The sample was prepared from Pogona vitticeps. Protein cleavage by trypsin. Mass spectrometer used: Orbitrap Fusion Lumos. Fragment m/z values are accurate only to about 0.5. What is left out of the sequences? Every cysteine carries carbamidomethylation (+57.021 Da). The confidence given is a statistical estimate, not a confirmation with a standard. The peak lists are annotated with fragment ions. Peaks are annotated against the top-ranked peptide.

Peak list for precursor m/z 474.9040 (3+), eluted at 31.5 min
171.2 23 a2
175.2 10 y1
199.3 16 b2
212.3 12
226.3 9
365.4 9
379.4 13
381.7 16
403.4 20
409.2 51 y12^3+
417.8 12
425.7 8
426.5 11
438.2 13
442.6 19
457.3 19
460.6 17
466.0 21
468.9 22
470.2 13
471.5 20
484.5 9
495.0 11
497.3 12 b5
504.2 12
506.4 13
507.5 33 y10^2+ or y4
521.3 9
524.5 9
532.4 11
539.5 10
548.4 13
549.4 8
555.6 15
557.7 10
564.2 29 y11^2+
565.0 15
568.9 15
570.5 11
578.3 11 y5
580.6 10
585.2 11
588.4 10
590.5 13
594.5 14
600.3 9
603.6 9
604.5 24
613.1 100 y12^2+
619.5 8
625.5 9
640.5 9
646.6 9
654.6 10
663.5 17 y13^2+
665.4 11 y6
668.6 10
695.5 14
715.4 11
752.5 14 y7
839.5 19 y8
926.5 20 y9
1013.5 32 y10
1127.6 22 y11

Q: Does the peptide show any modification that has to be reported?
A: No modification to report.

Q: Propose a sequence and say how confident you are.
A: PTPNSSSSSAKGFR (99%)

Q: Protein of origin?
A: Tyrosine 3-monooxygenase (TH, A0A6J0T7A0), residues 2 to 15.

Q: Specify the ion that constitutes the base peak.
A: That's y12^2+ at m/z 613.1, in other words the last 12 residues (PNSSSSSAKGFR), charge 2+.

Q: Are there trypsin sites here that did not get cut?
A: The number of missed sites is 1: after K11.

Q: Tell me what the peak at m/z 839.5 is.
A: That's y8 at m/z 839.5, in other words the last 8 residues (SSSAKGFR), charge 1+.